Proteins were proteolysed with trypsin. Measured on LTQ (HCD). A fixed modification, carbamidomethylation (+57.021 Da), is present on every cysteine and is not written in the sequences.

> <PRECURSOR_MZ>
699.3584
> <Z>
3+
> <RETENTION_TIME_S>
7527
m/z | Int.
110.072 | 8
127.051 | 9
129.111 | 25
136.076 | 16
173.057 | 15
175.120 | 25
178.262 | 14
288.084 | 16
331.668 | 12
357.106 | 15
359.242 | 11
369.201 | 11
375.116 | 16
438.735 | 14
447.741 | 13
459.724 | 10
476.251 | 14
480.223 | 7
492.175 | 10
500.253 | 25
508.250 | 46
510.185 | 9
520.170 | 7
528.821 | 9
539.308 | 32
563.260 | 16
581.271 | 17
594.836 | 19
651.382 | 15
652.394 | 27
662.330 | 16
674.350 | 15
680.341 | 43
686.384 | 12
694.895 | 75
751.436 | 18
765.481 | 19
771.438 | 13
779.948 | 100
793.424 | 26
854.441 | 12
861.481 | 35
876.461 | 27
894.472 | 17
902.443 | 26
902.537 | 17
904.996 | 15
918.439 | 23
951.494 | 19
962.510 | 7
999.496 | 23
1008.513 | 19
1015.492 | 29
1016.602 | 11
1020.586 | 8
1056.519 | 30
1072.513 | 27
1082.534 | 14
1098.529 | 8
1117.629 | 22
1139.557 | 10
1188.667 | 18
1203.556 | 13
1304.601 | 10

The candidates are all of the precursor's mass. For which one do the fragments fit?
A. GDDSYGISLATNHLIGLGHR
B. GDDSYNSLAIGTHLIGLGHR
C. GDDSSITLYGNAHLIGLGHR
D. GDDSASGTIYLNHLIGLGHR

A, namely GDDSYGISLATNHLIGLGHR.

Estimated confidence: 99%
Assigned peaks: [(110.072, "Imm-H"), (136.076, "Imm-Y"), (173.057, "b2"), (175.120, "y1"), (288.084, "b3"), (357.106, "b4-H2O"), (369.201, "y3"), (375.116, "b4"), (520.170, "b5-H2O"), (539.308, "y5"), (594.836, "y11^2+"), (651.382, "y12^2+"), (652.394, "y6"), (686.384, "y13-NH3^2+"), (694.895, "y13^2+"), (751.436, "y14^2+"), (765.481, "y7"), (771.438, "y15-NH3^2+"), (779.948, "y15^2+"), (861.481, "y16^2+"), (902.537, "y8"), (904.996, "y17^2+"), (962.510, "y18^2+"), (1117.629, "y10"), (1188.667, "y11")]
Probable second peptide in the scan: HGGEVTVLTMGPPM[+15.9949]AEDALR (3+, m/z 699.68): y3 359.242, b5 480.223, b6 581.271, y6 674.350, b7 680.341, b8 793.424, b9 894.472, y8 918.439, y9 1015.492, y10 1072.513, b11 1082.534, y11 1203.556, y12 1304.601